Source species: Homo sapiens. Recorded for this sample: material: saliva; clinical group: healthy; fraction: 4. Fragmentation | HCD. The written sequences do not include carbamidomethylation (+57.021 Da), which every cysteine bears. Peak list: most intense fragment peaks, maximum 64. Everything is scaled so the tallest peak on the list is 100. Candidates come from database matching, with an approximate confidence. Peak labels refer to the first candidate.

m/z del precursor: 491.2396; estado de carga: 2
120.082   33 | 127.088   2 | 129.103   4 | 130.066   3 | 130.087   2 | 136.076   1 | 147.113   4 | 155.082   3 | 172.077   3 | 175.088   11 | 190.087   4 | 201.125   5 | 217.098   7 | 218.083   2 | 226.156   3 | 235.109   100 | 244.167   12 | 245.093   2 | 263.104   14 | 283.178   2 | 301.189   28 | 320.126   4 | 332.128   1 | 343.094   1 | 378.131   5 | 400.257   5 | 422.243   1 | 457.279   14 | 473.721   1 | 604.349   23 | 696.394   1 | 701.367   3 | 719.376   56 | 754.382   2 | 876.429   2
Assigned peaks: 147.113 y1 +K | 244.167 y2 +P | 301.189 y3 +G | 400.257 y4 +V | 457.279 y5 +G | 604.349 y6 +F | 719.376 y7 +D | 263.104 b2 +DF | 378.131 b3 +D | 129.103 y1-18 | 130.087 y1-17 | 226.156 y2-18 | 283.178 y3-18 | 701.367 y7-18 | 245.093 b2-18 | 235.109 a2 | 127.088 int(GP-28) | 155.082 int(GP) | 320.126 int(DFG) | 120.082 F immonium
Call: DFDFGVGPK 99%
Modifications: none
Calculated mass: 980.4603 Da
Precursor mass error: +4.4 ppm
From protein: Cysteine-rich secretory protein 3 (CRISP3, P54108)
Residues: 122-130
Species: Homo sapiens
Neutral mass: 980.465 Da
Order taken from the database: D1-F2